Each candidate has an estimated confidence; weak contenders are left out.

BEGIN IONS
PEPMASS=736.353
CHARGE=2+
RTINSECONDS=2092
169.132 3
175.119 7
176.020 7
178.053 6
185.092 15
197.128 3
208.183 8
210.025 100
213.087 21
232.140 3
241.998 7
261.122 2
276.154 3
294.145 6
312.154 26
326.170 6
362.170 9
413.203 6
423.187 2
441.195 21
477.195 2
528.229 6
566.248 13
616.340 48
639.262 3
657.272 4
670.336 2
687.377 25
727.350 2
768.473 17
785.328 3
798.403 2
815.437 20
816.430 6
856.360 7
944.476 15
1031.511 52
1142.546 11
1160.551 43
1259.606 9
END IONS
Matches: {"DPVESEQAPSSLGR": "secure"}
Modifications: none
Formula: C60H98N18O25
Share of listed intensity explained: 67%
Bond coverage: 9 of 13
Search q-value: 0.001
Measured neutral mass: 1470.691 Da
Peptide ends: one end was not made by the enzyme
Annotation: [(169.13, "int. PV-CO"), (175.12, "y1+"), (185.09, "a2+"), (197.13, "int. PV"), (213.09, "b2+"), (232.14, "y2+"), (294.15, "b3-H2O+"), (312.15, "b3+"), (326.17, "int. PVE"), (413.20, "a4+"), (423.19, "b4-H2O+"), (441.20, "b4+"), (528.23, "b5+"), (616.34, "y6+"), (639.26, "b6-H2O+"), (657.27, "b6+"), (687.38, "y7+"), (727.35, "parent-H2O++"), (785.33, "b7+"), (798.40, "y8-NH3+"), (815.44, "y8+"), (856.36, "b8+"), (944.48, "y9+"), (1031.51, "y10+"), (1142.55, "y11-H2O+"), (1160.55, "y11+"), (1259.61, "y12+")]

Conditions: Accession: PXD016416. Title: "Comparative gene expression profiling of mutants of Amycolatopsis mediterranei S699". Taxon: Amycolatopsis mediterranei S699. Experimental condition: material: cells. Protease for the digest: trypsin. Spectrometer: Q Exactive.